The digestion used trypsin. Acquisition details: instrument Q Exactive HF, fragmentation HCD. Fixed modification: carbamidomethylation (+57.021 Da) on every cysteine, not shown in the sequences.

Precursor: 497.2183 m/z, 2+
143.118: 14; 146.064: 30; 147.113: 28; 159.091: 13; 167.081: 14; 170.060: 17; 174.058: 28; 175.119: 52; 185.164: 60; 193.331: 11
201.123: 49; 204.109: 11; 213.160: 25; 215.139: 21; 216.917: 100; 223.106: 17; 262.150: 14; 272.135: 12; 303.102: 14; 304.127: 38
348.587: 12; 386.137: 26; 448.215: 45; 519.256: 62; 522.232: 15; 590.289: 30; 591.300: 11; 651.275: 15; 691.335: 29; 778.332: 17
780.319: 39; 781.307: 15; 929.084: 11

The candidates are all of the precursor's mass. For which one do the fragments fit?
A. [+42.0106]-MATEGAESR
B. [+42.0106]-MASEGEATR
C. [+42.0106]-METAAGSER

Option C, [+42.0106]-METAAGSER.

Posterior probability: 99%
What each peak is: y1 (175.119) | y4 (448.215) | y5 (519.256) | y6 (590.289) | y7 (691.335) | b1 (174.058) | b2 (303.102) | b3-H2O (386.137) | a1 (146.064)